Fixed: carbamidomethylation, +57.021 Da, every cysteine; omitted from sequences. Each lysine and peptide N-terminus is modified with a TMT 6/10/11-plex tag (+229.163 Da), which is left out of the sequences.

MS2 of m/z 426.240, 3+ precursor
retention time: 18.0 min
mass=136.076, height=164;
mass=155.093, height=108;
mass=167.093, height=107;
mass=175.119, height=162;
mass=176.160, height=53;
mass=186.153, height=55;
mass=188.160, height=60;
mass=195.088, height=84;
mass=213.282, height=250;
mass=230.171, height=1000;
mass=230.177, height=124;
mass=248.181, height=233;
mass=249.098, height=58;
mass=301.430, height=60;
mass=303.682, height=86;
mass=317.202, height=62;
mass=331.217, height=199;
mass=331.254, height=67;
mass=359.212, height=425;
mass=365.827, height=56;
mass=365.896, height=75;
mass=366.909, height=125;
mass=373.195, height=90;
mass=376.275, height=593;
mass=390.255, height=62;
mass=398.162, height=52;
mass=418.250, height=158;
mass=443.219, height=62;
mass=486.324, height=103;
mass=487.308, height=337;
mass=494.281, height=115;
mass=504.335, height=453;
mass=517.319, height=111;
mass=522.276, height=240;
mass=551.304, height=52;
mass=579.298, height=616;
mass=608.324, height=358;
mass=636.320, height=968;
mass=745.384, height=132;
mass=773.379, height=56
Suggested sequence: EYGGHQK, probability 0.99
Modified residues: only the fixed ones
Intensity explained: 73%
Cleavages seen: 6 of 6
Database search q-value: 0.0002
Protein: Target of rapamycin complex subunit LST8 (Mlst8, Q9DCJ1)
Residues: 307-313
Species: Mus musculus
Order not shown by the fragments: none
Ion assignments:
136.076 → Y immonium
167.093 → int GH-CO
195.088 → int GH
230.171 → intact tag
331.217 → a1
359.212 → b1
376.275 → y1
486.324 → y2-H2O
487.308 → y2-NH3
494.281 → a2
504.335 → y2
522.276 → b2
551.304 → a3
579.298 → b3
608.324 → a4
636.320 → b4
745.384 → a5
773.379 → b5

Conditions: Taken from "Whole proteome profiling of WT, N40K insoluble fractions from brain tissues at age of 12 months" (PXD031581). Biological source: Mus musculus. Recorded for this sample: run type: fraction series; material: hippocampus; time: 12 months of age; extract: RIPA-insoluble fraction (8 M urea, 2% SDS); tmt mix: wild type and N40K transgenic; fraction: 36. The protease here was trypsin. Spectra were acquired by HCD fragmentation; the instrument was Q Exactive HF.